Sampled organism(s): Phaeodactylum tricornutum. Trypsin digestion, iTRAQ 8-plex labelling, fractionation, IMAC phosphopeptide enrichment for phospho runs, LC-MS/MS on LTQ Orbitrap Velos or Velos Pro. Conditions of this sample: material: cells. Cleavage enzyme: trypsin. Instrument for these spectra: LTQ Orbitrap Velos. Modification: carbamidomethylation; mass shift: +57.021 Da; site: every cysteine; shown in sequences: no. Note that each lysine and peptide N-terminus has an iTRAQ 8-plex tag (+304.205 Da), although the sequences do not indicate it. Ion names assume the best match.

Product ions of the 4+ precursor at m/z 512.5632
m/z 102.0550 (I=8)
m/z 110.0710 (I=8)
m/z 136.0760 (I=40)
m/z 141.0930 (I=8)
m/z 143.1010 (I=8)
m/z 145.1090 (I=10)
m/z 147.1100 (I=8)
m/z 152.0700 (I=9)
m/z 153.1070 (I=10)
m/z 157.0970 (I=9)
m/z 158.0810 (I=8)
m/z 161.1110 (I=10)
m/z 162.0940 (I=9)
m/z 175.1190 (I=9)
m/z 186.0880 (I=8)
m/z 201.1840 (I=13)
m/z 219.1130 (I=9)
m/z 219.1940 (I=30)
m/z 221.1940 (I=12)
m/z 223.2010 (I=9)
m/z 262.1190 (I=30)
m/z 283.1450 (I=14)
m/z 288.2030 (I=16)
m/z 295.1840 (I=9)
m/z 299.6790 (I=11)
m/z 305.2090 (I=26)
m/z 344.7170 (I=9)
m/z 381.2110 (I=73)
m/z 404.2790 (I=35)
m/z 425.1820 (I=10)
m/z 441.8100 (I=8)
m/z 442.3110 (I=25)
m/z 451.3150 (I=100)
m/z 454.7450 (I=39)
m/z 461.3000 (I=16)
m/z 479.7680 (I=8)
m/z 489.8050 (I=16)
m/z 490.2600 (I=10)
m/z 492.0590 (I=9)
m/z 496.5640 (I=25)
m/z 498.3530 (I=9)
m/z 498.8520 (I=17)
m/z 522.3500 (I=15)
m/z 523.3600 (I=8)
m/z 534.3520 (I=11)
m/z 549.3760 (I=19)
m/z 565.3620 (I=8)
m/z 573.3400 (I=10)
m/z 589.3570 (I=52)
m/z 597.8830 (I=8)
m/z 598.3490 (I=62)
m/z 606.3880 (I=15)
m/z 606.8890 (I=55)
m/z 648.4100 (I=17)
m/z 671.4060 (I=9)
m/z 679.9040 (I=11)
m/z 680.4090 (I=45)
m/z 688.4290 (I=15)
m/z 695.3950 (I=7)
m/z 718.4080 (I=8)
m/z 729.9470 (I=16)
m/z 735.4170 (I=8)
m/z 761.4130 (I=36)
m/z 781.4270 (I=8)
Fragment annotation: 305.21 (tag ion); 404.28 (b1); 442.31 (y2 2+); 451.32 (y1); 461.30 (b2); 496.56 (precursor-CH4SO 4+); 498.85 (y3 2+); 549.38 (y4 2+); 589.36 (b3); 597.88 (y5-H2O 2+); 606.89 (y5 2+); 648.41 (y6-CH4SO 2+); 671.41 (b4-NH3); 680.41 (y6 2+); 688.43 (b4); 729.95 (y7 2+)
Rank 1: VGQVM[+15.9949]DTLKK, 99%
Mods: oxidation on M5; Elemental formula: C69[13C]21H159N22[15N]3O25S; Monoisotopic mass: 2046.2275 Da; Cleavages seen: 9 of 9; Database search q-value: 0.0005; Measured neutral mass: 2046.224 Da